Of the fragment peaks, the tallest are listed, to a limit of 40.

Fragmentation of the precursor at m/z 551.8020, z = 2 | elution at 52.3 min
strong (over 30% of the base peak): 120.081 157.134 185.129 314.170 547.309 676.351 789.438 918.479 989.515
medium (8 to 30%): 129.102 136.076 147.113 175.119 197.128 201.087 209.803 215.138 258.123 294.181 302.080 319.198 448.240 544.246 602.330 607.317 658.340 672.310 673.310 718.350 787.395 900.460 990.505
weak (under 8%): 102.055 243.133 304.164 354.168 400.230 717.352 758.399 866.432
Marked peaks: {"147.113": "y1 +K", "319.198": "y3 +TA", "448.240": "y4 +E", "547.309": "y5 +V", "676.351": "y6 +E", "789.438": "y7 +I", "918.479": "y8 +E", "989.515": "y9 +A", "185.129": "b2 +IA", "314.170": "b3 +E", "129.102": "y1-H2O", "658.340": "y6-H2O", "900.460": "y8-H2O", "157.134": "a2", "201.087": "AE internal", "215.138": "EI-CO internal", "243.133": "EI internal", "102.055": "imm E"}
Putative IDs:
#1 IAEIEVETAK: 0.99
Modifications: none
Calculated monoisotopic mass: 1101.5918 Da
Intensity explained: 70%
Bonds covered: 8 of 9
Order taken from the database: T8-A9

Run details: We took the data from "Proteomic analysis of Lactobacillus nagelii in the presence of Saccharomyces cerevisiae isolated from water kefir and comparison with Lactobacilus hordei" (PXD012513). Recorded for this sample: organism: Liquorilactobacillus hordei; strain: TMW 1.1822; material: whole culture cells; treatment: none (single culture); time: 10 hour; medium: water kefir medium. Digestion was done with trypsin. MS instrument: Q Exactive HF | fragmentation: HCD.